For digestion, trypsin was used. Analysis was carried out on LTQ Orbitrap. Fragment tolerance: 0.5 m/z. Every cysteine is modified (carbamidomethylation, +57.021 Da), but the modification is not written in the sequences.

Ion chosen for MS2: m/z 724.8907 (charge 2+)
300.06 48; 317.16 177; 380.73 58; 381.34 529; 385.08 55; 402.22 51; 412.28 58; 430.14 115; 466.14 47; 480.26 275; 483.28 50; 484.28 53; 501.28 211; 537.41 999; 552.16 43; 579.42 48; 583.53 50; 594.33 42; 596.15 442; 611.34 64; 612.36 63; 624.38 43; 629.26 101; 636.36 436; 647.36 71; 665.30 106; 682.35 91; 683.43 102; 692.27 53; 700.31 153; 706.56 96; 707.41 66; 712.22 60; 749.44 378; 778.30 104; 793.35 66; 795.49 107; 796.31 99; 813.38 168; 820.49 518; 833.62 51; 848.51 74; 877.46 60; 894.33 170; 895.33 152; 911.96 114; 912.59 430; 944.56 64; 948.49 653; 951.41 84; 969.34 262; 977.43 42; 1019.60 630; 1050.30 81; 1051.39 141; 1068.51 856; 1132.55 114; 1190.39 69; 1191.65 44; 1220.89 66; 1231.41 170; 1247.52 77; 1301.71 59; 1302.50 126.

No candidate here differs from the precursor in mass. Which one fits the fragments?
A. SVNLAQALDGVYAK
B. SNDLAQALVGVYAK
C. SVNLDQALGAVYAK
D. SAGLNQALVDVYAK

The answer is B, SNDLAQALVGVYAK.

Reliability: confident
Peak assignments: 537.41 is y5, 1068.51 is b11, 948.49 is y9, 1019.60 is y10, 381.34 is y3, 820.49 is y8, 636.36 is y6, 912.59 is b9, 749.44 is y7, 480.26 is y4, 969.34 is b10, 501.28 is b5, 317.16 is b3, 813.38 is b8, 700.31 is b7, 430.14 is b4, 1132.55 is y11, 629.26 is b6, 682.35 is b7-H2O, 951.41 is b10-H2O, 611.34 is b6-H2O, 412.28 is b4-H2O, 484.28 is b5-NH3, 402.22 is a4, 483.28 is b5-H2O, 300.06 is b3-NH3, 624.38 is y12 2+